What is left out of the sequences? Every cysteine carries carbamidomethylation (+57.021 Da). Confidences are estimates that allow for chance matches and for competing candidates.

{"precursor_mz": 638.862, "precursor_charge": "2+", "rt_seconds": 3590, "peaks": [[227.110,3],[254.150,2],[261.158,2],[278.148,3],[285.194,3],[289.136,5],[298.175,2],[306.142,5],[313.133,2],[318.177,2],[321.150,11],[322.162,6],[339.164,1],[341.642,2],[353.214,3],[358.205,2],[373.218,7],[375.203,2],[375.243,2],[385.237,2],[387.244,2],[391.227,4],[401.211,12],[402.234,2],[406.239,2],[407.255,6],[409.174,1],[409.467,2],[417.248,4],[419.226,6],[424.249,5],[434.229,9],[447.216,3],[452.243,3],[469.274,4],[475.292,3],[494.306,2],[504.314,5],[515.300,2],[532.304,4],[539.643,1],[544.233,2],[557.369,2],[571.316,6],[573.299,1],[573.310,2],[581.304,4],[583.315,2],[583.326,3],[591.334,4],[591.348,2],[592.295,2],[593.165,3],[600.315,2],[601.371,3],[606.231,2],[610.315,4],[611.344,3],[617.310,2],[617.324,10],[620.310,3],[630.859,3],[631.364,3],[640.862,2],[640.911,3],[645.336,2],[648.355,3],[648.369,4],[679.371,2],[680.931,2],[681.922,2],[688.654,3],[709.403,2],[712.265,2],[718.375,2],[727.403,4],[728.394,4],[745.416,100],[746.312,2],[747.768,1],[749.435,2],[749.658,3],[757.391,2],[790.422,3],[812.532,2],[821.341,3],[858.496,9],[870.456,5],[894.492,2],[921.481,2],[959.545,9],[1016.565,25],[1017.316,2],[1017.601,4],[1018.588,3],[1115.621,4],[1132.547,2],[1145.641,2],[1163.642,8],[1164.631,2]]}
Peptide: IFGTIPGPSIFK
Confidence: 0.99
Mods: none | Explained intensity: 53% | Bond coverage: 9 of 11 | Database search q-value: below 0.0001 | Precursor neutral mass: 1275.709 Da | Order not fixed by the main ion series: I10-K12
Peak annotations: {"b(2)": 261.16, "internal PSI": 298.18, "internal FGT": 306.14, "b(3)": 318.18, "internal PGPS": 339.16, "y(7)++": 373.22, "a(4)": 391.23, "b(4)-H2O": 401.21, "y(3)": 407.26, "b(4)": 419.23, "internal PGPSI": 452.24, "y(4)": 494.31, "a(5)": 504.31, "b(5)": 532.30, "y(11)-H2O++": 573.31, "y(5)": 591.35, "b(6)-H2O": 611.34, "y(6)": 648.37, "y(7)-H2O": 727.40, "y(7)-NH3": 728.39, "y(7)": 745.42, "y(8)": 858.50, "b(9)": 870.46, "y(9)": 959.55, "y(10)": 1016.57, "y(11)-H2O": 1145.64, "y(11)": 1163.64}

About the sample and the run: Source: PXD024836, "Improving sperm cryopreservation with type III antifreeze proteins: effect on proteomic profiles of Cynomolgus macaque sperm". Recorded for this sample: organism: Macaca fascicularis; material: sperm. Cleaved with trypsin. The mass spectrometer used for acquisition was timsTOF Pro.